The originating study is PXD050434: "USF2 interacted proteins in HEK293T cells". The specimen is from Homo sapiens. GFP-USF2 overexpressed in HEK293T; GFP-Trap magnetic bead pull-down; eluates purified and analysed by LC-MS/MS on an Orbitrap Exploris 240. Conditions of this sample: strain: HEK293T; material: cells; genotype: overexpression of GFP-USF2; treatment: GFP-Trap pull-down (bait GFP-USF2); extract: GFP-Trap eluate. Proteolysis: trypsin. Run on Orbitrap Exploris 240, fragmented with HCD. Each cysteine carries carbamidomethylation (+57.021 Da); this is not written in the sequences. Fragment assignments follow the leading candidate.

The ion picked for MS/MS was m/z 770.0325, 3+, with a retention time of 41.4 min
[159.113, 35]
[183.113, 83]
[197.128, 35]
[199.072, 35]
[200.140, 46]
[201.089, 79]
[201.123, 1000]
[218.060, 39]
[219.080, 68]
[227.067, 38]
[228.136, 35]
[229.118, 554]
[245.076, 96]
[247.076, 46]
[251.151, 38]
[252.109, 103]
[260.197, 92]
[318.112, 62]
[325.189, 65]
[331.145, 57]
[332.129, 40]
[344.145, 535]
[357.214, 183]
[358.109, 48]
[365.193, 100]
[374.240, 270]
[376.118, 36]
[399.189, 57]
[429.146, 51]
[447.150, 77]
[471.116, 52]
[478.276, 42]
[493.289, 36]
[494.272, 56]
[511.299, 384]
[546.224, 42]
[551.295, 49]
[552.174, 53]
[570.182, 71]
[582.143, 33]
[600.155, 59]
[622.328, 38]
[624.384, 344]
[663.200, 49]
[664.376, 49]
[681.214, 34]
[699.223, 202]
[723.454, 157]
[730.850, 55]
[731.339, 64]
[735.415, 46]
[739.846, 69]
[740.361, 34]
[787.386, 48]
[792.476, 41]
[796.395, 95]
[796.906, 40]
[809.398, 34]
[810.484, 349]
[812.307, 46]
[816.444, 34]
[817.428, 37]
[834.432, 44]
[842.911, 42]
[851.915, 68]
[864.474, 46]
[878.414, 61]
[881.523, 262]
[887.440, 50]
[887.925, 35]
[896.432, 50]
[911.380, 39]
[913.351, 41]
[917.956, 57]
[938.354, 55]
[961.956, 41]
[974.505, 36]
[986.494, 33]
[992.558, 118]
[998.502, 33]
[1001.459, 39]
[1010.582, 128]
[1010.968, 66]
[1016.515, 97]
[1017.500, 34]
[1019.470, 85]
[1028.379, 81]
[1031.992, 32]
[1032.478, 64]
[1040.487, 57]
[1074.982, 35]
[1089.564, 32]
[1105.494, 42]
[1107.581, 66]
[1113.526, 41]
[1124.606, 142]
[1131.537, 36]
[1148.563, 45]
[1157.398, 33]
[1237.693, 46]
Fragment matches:
200.14	internal LN-CO
201.09	internal EA
201.12	a2
219.08	internal DM-CO
227.07	internal ED-H2O
228.14	internal LN
229.12	b2
245.08	internal ED
247.08	internal DM
251.15	internal LH
252.11	internal HN
260.20	y2
318.11	internal DMA
344.15	b3
357.21	y3-NH3
358.11	internal EDM-H2O
365.19	internal LHN
374.24	y3
376.12	internal EDM
478.28	internal LHNL
493.29	y4-H2O
494.27	y4-NH3
511.30	y4
546.22	b5
624.38	y5
723.45	y6
792.48	y7-H2O
810.48	y7
881.52	y8
911.38	b8
992.56	y9-H2O
1031.99	y18-NH3(2+)
1040.49	y18(2+)
1107.58	y10-NH3
1124.61	y10
1237.69	y11
Putative IDs:
#1 VEDMAELTCLNEASVLHNLK + a sodium ion in place of a proton (+21.982 Da) (site open) (90%)